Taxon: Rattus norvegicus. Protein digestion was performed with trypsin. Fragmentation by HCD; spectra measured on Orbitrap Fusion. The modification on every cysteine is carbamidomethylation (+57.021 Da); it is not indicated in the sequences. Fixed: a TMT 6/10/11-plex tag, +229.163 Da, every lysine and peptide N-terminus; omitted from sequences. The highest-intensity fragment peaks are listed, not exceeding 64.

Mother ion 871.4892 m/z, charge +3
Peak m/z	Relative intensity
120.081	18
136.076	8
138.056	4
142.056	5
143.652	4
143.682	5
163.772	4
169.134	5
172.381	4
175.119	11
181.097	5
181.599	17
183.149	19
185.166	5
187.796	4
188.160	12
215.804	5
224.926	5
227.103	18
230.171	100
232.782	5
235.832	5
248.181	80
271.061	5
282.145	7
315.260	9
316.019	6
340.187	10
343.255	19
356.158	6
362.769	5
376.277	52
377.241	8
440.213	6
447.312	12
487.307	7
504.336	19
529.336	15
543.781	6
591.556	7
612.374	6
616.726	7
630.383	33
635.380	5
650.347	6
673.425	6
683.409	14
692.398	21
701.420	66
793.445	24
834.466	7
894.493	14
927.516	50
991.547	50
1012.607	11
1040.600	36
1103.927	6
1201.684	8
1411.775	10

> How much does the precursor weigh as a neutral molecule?
Take the m/z, subtract 1.00728, multiply what remains by 3, and you get 2611.446 Da.

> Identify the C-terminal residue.
Residue: lysine (K).

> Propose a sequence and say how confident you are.
LWTAPELLSGNPLPTTGMQK
Confidence: confident

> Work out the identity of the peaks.
376.277 y(1)
504.336 y(2)
635.380 y(3)
692.398 y(4)
793.445 y(5)
894.493 y(6)
991.547 y(7)
1201.684 y(9)
343.255 b(1)
529.336 b(2)
630.383 b(3)
701.420 b(4)
927.516 b(6)
1040.600 b(7)
1411.775 b(11)
487.307 y(2)-NH3
834.466 y(14)-H2O++
612.374 b(3)-H2O
683.409 b(4)-H2O
315.260 a(1)
673.425 a(4)
1012.607 a(7)
227.103 int. PE
340.187 int. PEL
356.158 int. SGNP
230.171 whole tag

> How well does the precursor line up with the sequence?
Theoretical m/z = 871.4889, thus error = +0.3 ppm.

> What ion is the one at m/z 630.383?
That peak, m/z 630.383, is b(3): the first 3 residues (LWT), charge 1+.